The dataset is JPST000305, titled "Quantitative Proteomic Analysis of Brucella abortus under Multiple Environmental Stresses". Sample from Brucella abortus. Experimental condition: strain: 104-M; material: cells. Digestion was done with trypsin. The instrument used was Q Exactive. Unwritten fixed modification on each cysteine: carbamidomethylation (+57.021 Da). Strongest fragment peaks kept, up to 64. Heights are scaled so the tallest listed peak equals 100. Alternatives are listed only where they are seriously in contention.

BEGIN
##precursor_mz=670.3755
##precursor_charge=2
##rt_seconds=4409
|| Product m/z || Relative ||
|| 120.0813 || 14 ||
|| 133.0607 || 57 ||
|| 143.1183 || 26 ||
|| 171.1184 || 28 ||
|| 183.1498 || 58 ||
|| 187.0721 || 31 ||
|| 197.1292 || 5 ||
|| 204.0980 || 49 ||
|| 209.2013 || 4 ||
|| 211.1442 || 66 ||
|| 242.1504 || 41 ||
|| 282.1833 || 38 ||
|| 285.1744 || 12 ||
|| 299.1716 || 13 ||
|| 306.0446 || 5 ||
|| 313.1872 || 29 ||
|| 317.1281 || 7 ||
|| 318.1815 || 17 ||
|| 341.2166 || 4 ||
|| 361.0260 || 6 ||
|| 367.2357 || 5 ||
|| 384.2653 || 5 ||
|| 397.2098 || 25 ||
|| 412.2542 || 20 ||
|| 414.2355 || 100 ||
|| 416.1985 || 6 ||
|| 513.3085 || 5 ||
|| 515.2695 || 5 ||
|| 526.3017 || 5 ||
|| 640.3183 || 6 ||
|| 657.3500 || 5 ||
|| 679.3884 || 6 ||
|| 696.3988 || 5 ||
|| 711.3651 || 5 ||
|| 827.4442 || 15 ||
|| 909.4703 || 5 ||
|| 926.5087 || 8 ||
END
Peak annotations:
y1: 133.0607
y2: 204.0980
y4: 414.2355
y5: 513.3085
b3: 242.1504
b4: 313.1872
b5: 412.2542
b8: 696.3988
b9: 827.4442
b10: 926.5087
y2-NH3: 187.0721
y3-H2O: 299.1716
y4-NH3: 397.2098
a2: 143.1183
internal-PL-CO: 183.1498
internal-VP: 197.1292
internal-PL: 211.1442
internal-PLA: 282.1833
internal-NAM: 317.1281
internal-AAVV: 341.2166
internal-VNAM: 416.1985
ID: GIAAVVNAMVPLAN 99%
Chemical formula: C59H102N16O17S | Calculated mass: 1338.7330 Da | Error: +2.6 ppm | Backbone bonds with an ion: 8 of 13 | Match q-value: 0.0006 | Source protein: Elongation factor G (fusA, Q57CQ5) | Organism: Brucella abortus | Order not shown by the fragments: G1-A3, V6-A8, P11-L12